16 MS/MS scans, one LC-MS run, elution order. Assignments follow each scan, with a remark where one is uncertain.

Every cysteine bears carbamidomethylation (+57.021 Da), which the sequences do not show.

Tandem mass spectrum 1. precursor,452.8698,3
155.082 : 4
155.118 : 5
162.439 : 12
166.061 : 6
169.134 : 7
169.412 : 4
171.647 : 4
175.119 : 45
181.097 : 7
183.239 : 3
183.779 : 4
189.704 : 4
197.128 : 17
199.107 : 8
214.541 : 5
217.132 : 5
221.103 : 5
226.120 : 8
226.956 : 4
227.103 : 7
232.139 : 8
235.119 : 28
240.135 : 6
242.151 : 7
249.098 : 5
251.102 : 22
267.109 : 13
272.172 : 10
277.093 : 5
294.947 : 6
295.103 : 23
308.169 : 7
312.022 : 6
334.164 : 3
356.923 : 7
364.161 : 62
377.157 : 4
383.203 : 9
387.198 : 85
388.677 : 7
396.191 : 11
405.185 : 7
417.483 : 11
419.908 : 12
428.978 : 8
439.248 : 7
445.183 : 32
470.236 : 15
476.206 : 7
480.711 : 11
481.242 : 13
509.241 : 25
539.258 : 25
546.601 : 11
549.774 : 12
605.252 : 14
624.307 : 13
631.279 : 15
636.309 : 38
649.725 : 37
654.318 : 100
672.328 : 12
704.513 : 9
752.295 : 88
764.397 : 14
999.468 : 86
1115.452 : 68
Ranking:
1. AAVPEHPST[Phospho]PDR, probability 0.95
Molecular formula: C54H86N17O22P
Error: +0.4 ppm
Matched intensity: 53%
Order not fixed by the main ion series: A1-V3, P4-E5, P7-T9, P10-D11
Fragment annotation: y6-H3PO4 654.318; y6 752.295; y3 387.198; y9 1115.452; internal PEH 364.161; y1 175.119; y7²⁺ 445.183; internal HP 235.119; y9-H3PO4²⁺ 509.241; internal VP 197.128; y4-H3PO4 470.236; internal EH 267.109; y7-H3PO4²⁺ 396.191; internal PE-CO 199.107; internal VP-CO 169.134; internal PE 227.103; b3 242.151; internal EH-H2O 249.098

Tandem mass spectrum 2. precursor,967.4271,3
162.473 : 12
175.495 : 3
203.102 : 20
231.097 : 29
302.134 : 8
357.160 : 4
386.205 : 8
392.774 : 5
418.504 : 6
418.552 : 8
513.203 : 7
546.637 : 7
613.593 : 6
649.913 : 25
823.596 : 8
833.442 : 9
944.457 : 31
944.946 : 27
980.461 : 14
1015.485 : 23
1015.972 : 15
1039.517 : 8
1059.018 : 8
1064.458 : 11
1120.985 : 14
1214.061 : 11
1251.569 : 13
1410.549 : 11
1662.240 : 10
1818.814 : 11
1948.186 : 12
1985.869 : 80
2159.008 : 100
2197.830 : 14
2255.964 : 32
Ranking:
1. TEAGDGIEAAPATEGDATKS[Phospho]DGEAAKETK, probability 0.50
2. TEAGDGIEAAPATEGDAT[Phospho]KSDGEAAKETK, probability 0.25
3. TEAGDGIEAAPAT[Phospho]EGDATKSDGEAAKETK, probability 0.15
Fragment annotation (top candidate): y22-H3PO4 2159.008; y19 1985.869; y19-H3PO4²⁺ 944.457; b2 231.097; y21-H3PO4²⁺ 1015.485; a2 203.102; y21²⁺ 1064.458; y24²⁺ 1214.061; y8 833.442; b3 302.134; b6-H2O 513.203

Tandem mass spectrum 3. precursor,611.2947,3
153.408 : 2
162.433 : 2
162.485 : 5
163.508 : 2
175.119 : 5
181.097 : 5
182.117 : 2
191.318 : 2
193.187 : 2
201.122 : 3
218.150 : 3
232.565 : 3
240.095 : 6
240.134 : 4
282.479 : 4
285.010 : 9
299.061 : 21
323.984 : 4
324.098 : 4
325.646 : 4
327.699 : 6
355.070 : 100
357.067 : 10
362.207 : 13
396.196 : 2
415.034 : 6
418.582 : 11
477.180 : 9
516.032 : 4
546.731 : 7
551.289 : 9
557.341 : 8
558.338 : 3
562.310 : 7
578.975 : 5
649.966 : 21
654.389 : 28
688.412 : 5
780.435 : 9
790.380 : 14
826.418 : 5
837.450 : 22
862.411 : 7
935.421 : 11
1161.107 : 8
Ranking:
1. REPPASTSAGGS[Phospho]PPTLAR, probability 0.90
Molecular formula: C73H123N24O29P
Error: -0.1 ppm
Matched intensity: 28%
Order not fixed by the main ion series: R1-A5, S6-S8, G10-S12, P14-A17
Fragment annotation: y6 654.389; y9-H3PO4 837.450; y7-H3PO4²⁺ 362.207; y9 935.421; y8-H3PO4 780.435; b5 551.289; y5 557.341; y6²⁺ 327.699; b8 826.418; y1 175.119

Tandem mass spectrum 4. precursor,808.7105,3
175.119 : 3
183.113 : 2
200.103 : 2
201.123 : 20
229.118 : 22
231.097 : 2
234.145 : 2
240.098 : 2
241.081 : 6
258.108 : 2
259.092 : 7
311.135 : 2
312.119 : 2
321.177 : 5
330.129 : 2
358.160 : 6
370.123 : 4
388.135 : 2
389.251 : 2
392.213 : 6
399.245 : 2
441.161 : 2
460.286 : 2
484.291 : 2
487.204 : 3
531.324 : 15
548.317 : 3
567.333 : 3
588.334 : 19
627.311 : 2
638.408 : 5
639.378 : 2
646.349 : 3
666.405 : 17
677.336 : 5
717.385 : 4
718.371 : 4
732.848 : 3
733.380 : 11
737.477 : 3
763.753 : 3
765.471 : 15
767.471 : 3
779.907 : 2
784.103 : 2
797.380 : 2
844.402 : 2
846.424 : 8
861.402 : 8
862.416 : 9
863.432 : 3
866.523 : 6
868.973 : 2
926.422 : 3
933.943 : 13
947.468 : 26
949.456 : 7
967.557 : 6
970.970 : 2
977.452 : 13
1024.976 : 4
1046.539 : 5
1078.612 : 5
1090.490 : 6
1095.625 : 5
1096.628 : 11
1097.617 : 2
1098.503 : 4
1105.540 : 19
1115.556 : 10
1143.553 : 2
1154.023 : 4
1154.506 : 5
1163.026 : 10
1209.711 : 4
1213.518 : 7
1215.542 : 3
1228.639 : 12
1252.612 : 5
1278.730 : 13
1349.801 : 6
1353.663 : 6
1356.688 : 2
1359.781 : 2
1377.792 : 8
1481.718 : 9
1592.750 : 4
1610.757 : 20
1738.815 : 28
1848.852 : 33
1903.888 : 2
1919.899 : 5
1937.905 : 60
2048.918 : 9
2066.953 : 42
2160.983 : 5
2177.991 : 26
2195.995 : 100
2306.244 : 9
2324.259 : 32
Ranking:
1. VEEEAQQEQTFKDESDAATLR, probability 0.99
Molecular formula: C100H158N28O42
Error: +0.3 ppm
Matched intensity: 61%
Order not fixed by the main ion series: T19-L20
Fragment annotation: y19 2195.995; y17 1937.905; y18 2066.953; y16-H2O 1848.852; y15 1738.815; y19-H2O 2177.991; b2 229.118; a2 201.123; y14 1610.757; y10 1105.540; y5 531.324; y9 977.452; y16²⁺ 933.943; y7 733.380; y20²⁺ 1163.026; y13 1481.718; y8 862.416; y15-NH3²⁺ 861.402; internal EE 259.092; y12 1353.663; internal EE-H2O 241.081; b3 358.160; y17-H2O 1919.899; y11 1252.612; y12²⁺ 677.336; y20-H2O²⁺ 1154.023; y19²⁺ 1098.503; internal EEE-H2O 370.123; y18-H2O²⁺ 1024.976; y14-H2O 1592.750; b4 487.204; y13-NH3²⁺ 732.848; y1 175.119; y6 646.349; y4 460.286; internal EEA-H2O 312.119; internal AQ 200.103; internal EEA 330.129; internal EEE 388.135; y3 389.251; internal QE 258.108; internal EE-CO 231.097; internal QE-H2O 240.098

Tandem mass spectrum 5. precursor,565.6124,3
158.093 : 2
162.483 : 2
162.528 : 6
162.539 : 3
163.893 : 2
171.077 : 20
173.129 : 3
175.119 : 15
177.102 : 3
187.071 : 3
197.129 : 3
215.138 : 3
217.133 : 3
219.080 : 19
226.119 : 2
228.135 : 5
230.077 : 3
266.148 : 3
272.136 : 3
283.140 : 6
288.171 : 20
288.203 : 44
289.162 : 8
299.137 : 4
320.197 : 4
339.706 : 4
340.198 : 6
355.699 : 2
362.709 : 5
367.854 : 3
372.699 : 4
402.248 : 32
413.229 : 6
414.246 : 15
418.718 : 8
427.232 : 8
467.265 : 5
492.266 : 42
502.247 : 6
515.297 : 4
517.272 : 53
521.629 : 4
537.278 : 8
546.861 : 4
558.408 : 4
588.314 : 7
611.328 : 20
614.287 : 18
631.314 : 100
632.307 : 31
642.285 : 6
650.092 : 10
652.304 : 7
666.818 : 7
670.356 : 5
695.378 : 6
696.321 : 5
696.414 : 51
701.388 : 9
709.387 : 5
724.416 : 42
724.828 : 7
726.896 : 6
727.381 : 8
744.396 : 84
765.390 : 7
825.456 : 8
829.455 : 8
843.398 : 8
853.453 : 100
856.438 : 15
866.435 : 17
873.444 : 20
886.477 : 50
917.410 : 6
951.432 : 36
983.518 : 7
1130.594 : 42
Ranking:
1. GSIRQS[Phospho]LELNDLNR, probability 0.99
Molecular formula: C66H116N23O27P
Error: +0.3 ppm
Matched intensity: 51%
Order not fixed by the main ion series: G1-R4, Q5-L7
Fragment annotation: b8-H3PO4 853.453; y5 631.314; y6 744.396; y4 517.272; b7-H3PO4 724.416; b8 951.432; y3 402.248; b6-H3PO4 611.328; y7 873.444; y5-NH3 614.287; y1 175.119; b4 414.246; b8-H3PO4²⁺ 427.232; y6-NH3 727.381; y2 289.162; y12-H3PO4²⁺ 726.896; b7-H3PO4²⁺ 362.709; y11-H3PO4²⁺ 670.356; internal LN 228.135; y6²⁺ 372.699; y2-NH3 272.136; internal ND 230.077; y1-NH3 158.093
Probable co-eluting peptide: DMDAEEHTLDTNFR [z=3] - y4 537.278; y5 652.304; y6 765.390; y7 866.435

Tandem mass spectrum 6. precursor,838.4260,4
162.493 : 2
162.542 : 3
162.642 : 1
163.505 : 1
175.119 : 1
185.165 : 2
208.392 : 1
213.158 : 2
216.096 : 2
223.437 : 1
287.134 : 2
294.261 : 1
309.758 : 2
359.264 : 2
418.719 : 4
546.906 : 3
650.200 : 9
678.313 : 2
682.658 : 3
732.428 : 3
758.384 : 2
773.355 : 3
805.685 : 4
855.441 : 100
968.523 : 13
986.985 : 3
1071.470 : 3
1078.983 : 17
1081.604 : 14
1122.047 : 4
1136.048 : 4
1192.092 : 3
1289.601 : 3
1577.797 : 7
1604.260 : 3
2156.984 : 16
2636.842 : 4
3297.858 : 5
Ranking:
1. VICIMSHPIKNTSDANSCQIIIPQNQVNR, probability 0.90
Molecular formula: C140H236N44O45S3
Error: +1.7 ppm
Matched intensity: 67%
Order not fixed by the main ion series: V1-I2, C3-Q19, Q24-N28
Fragment annotation: y7 855.441; b19²⁺ 1078.983; b19 2156.984; y9 1081.604; y8 968.523; b21²⁺ 1192.092; y6 758.384; a2 185.165; b2 213.158; internal NT 216.096; y1 175.119

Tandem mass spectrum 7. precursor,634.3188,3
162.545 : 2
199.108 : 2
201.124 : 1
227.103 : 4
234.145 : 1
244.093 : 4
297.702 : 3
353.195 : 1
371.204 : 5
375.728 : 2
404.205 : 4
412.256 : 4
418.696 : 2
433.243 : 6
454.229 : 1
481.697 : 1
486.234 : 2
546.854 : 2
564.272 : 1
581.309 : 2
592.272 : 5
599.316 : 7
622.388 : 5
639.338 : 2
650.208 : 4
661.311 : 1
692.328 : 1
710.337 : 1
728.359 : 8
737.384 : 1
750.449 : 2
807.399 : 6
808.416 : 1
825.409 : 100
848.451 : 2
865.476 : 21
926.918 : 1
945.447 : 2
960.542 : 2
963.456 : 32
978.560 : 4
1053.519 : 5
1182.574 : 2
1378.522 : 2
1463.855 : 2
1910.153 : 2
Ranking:
1. KTLS[Phospho]PLQDLPEIDHSK, probability 0.85
2. KT[Phospho]LSPLQDLPEIDHSK, probability 0.15
Molecular formula: C80H134N21O30P
Error: +0.1 ppm
Matched intensity: 86%
Protein: Microtubule-associated protein 1B-like (LOC113049537, A0A6P6K7B5)
Order not fixed by the main ion series: K1-Q7, S15-K16
Fragment annotation (top candidate): y7 825.409; b8 963.456; b8-H3PO4 865.476; y6 728.359; y5 599.316; y7-H2O 807.399; b8-H3PO4²⁺ 433.243; y3 371.204; y9 1053.519; b6-H3PO4 622.388; internal PEIDH 592.272; b9-H3PO4 978.560; b4-H3PO4 412.256; y7-H2O²⁺ 404.205; internal QD 244.093; internal PE 227.103; y5-H2O 581.309; b7-H3PO4 750.449; y4 486.234; internal PE-CO 199.108; b8-H2O 945.447; b7-H3PO4²⁺ 375.728; y2 234.145; internal PLQD 454.229; y3-H2O 353.195

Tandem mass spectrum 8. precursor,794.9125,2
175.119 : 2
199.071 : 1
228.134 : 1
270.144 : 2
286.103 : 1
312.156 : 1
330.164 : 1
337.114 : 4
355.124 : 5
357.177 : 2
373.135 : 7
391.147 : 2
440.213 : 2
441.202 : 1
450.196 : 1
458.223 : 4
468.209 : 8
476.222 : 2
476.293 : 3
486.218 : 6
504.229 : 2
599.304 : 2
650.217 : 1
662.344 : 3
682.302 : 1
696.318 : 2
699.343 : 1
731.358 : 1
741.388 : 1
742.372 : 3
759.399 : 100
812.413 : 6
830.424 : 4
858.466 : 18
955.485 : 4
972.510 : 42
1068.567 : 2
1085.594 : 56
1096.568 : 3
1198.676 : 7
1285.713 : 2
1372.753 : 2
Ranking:
1. ESSSILNVPGESTLR, probability 0.99
Molecular formula: C66H113N19O26
Error: +0.0 ppm
Matched intensity: 86%
Protein: non-specific serine/threonine protein kinase (LOC113077355, A0A6P6N8M0)
Order not fixed by the main ion series: E1-S2, G10-L14
Fragment annotation: y7 759.399; y10 1085.594; y9 972.510; y8 858.466; b4-H2O 373.135; y11 1198.676; b5-H2O 486.218; b8-H2O 812.413; b8 830.424; y9-NH3 955.485; y7-NH3 742.372; y6 662.344; b6-H2O 599.304; y12 1285.713; y1 175.119; y13 1372.753; y10-NH3 1068.567; b4 391.147; b5 504.229; b3-H2O 286.103; b7 731.358; y7-H2O 741.388; b2-H2O 199.071; internal LN 228.134

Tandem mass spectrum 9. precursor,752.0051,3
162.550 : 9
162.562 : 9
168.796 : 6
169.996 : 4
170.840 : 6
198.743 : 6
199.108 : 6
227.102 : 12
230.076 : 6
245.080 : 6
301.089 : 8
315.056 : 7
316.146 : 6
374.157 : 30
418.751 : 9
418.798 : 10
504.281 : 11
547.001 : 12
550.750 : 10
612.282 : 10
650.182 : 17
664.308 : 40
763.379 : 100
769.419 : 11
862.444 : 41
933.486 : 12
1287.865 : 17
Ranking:
1. ASDS[Phospho]PPKLNEDSAVVCEISR, probability 0.70
2. AS[Phospho]DSPPKLNEDSAVVCEISR, probability 0.10
3. ASDSPPKLNEDS[Phospho]AVVCEISR, probability 0.05
Protein: Uncharacterized protein LOC113114081 (LOC113114081, A0A6P6QT67)
Fragment annotation (top candidate): y6 763.379; y7 862.444; y5 664.308; y8 933.486; y4 504.281; b12-H3PO4²⁺ 612.282; internal ED 245.080

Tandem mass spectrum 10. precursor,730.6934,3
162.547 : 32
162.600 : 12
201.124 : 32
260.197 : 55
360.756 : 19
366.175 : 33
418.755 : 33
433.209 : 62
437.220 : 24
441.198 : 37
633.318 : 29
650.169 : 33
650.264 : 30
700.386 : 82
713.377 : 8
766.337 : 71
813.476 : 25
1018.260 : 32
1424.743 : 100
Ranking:
1. DLHAVDDPYDHVIPVEDLK, probability 0.90
Molecular formula: C98H148N24O33
Error: -2.6 ppm
Matched intensity: 61%
Order not fixed by the main ion series: D1-H3, V5-D7, P8-V12, P14-D17, L18-K19
Fragment annotation: y12 1424.743; y6 700.386; b7 766.337; y2 260.197; internal PVED 441.198; b3 366.175; a2 201.124; y7 813.476; b4 437.220

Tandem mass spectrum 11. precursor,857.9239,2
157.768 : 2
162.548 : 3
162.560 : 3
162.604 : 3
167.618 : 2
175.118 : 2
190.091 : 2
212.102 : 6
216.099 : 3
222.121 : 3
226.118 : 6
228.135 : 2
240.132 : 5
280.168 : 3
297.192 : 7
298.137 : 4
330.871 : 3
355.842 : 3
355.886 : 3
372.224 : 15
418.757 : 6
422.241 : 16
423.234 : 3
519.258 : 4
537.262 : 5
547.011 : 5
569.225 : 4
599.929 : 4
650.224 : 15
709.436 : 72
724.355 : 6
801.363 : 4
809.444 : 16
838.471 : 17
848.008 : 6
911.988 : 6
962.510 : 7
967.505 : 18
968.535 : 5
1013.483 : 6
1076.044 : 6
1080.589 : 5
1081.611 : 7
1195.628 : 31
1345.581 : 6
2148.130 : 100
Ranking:
1. [Gln->pyro-Glu]-QKT[Phospho]VDLEEPPIVQR, probability 0.99
Molecular formula: C72H120N19O27P
Error: -0.4 ppm
Matched intensity: 38%
Protein: LOW QUALITY PROTEIN: ral GTPase-activating protein subunit alpha-1-like (LOC113117628, A0A6P6RAM3)
Order not fixed by the main ion series: Q1-K2, T3-V4, P9-Q13
Fragment annotation: y6 709.436; y10 1195.628; y8 967.505; y7 838.471; b4-H3PO4 422.241; y9 1080.589; b2 240.132; b5-H3PO4 537.262; b2-H2O 222.121; y1 175.118

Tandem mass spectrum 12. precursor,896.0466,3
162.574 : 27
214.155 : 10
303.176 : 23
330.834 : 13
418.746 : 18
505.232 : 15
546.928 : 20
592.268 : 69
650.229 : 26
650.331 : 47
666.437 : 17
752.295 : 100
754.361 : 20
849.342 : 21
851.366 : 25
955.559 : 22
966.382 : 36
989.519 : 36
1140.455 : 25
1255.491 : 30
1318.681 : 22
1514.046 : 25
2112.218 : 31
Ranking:
1. FAVRPLSMSQS[Phospho]FDSSDVCSSDGAR, probability 0.65
2. FAVRPLS[Phospho]MSQSFDSSDVCSSDGAR, probability 0.10
3. FAVRPLSMS[Phospho]QSFDSSDVCSSDGAR, probability 0.10
Protein: Protein spire homolog 1 isoform X1 (spire1b, A0A6P6R1E5)
Fragment annotation (top candidate): y7 752.295; y6 592.268; y9 966.382; b9 989.519; y12 1255.491; y8 851.366; y11 1140.455; y3 303.176; y5 505.232

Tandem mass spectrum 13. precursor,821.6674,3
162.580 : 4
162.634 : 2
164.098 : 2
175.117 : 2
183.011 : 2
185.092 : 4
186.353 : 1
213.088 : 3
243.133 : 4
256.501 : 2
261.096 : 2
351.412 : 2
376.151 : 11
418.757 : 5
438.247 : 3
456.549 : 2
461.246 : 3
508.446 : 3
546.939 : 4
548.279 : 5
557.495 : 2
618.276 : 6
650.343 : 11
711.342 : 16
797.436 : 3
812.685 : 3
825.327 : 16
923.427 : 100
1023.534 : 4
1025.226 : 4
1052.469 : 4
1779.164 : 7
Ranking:
1. S[Phospho]LGPDDEEPYDLEPDYSTANR, probability 0.70
2. SLGPDDEEPY[Phospho]DLEPDYSTANR, probability 0.20
Fragment annotation (top candidate): y8 923.427; b8-H3PO4 825.327; y6 711.342; internal PYD 376.151; internal PYDLE 618.276; y5 548.279; y9 1052.469; internal LE 243.133; internal PD-CO 185.092; internal PD 213.088; y4 461.246; y1 175.117

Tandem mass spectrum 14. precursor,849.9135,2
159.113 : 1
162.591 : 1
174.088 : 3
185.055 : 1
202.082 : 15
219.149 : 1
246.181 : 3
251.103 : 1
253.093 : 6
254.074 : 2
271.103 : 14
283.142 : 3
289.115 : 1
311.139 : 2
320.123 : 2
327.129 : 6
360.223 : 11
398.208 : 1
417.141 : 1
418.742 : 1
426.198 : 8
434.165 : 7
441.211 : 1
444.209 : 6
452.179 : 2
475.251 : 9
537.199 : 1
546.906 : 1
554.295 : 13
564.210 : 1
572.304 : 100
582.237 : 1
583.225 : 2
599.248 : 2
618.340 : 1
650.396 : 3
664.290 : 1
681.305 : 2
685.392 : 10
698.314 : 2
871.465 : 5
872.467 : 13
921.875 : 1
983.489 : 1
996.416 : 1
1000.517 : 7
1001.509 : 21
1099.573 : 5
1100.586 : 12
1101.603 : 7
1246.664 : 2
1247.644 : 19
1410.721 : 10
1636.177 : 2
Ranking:
1. AALSSSELLEVGDS[Phospho]LK, probability 0.50
Fragment annotation: b10 1001.509; b9 872.467; b11 1100.586; y6 698.314; y5 599.248; b10-H2O 983.489

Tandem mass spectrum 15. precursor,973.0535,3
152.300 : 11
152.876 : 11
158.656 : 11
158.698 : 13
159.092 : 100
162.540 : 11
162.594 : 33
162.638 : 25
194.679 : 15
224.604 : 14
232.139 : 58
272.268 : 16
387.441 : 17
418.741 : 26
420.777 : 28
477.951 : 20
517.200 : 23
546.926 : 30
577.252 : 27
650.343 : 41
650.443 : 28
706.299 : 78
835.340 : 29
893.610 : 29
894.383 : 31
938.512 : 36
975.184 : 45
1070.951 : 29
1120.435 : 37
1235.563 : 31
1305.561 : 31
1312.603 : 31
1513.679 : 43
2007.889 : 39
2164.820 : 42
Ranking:
1. DSWGSFVDKNVYDWSS[Phospho]EEEETDGR, probability 0.75
2. DSWGSFVDKNVYDWS[Phospho]SEEEETDGR, probability 0.15
Fragment annotation (top candidate): imm(W) 159.092; y6 706.299; y2 232.139; y10-H3PO4 1120.435; b11 1235.563; y7 835.340; y5 577.252; y9-H3PO4²⁺ 517.200

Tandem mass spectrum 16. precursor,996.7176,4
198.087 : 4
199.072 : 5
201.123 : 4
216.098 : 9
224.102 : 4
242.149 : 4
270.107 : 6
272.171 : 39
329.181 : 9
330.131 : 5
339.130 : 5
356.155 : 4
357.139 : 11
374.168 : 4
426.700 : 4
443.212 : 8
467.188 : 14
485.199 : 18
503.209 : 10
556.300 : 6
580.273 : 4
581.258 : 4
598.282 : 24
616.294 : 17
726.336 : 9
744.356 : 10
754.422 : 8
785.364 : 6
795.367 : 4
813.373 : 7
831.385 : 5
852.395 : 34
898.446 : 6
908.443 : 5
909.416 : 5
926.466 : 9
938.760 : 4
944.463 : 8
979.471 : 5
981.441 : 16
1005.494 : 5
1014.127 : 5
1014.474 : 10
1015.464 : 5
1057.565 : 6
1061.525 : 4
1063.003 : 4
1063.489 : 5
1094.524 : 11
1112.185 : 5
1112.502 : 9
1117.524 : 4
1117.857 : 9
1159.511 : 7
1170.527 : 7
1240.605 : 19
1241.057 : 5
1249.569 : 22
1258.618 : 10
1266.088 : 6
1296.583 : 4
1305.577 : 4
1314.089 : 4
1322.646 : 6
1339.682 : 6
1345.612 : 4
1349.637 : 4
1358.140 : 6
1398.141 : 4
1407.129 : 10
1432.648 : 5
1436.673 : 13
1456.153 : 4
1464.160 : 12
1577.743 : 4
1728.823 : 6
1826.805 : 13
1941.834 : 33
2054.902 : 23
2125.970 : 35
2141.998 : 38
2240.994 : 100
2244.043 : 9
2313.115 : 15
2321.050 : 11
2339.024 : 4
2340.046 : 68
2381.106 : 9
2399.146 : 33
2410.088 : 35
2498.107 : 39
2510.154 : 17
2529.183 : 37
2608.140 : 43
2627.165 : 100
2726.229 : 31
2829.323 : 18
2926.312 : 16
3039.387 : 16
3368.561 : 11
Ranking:
1. ESASQIQSLLNSVESAVDAIDEQHSSVGSYPSKTS[Phospho]PR, probability 0.70
2. ESASQIQSLLNSVESAVDAIDEQHSSVGSYPS[Phospho]KTSPR, probability 0.20
3. ESASQIQSLLNSVESAVDAIDEQHSSVGSYPSKT[Phospho]SPR, probability 0.05
Protein: N-terminal EF-hand calcium-binding protein 2 isoform X1 (necab2, A0A6P6MRA8)
Fragment annotation (top candidate): y20 2240.994; y24 2627.165; y21 2340.046; y23 2498.107; y2 272.171; y24-H3PO4 2529.183; y19 2125.970; y7 852.395; y17 1941.834; b26 2726.229; b6-H2O 598.282; y18 2054.902; y23²⁺ 1249.569; b12-H2O 1240.605; y27-H3PO4 2829.323; b5-H2O 485.199; b6 616.294; y22-H3PO4 2313.115; y16 1826.805; y27²⁺ 1464.160; y31 3368.561; b4-H2O 357.139; b5 503.209; b7 744.356; y26²⁺ 1407.129; y19-H3PO4²⁺ 1014.474; b12 1258.618; internal SQ 216.098; y6-H3PO4²⁺ 329.181; y20-NH3²⁺ 1112.502; b7-H2O 726.336; b9-H2O 926.466; y7-H3PO4 754.422; b9 944.463; y21²⁺ 1170.527; b8-H2O 813.373; y10 1159.511; b3-H2O 270.107; b10 1057.565; y16-H3PO4 1728.823; y14²⁺ 785.364; b13-H2O 1339.682; y26-H3PO4²⁺ 1358.140; y23-NH3²⁺ 1241.057; b8 831.385; b2-H2O 199.072; y19²⁺ 1063.489; y28³⁺ 1014.127; y25³⁺ 909.416; y8 1015.464; y13 1432.648; y10-H3PO4 1061.525; internal SL 201.123; y24²⁺ 1314.089; internal SASQ 374.168; y7²⁺ 426.700; y26-H2O²⁺ 1398.141; y24-NH3²⁺ 1305.577; y12 1345.612; internal SQ-H2O 198.087; internal QI 242.149

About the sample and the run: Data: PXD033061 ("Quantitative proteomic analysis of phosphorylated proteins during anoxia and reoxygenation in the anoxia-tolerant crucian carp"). Organism(s): Carassius carassius. The digesting enzyme was trypsin. The instrument used was Q Exactive.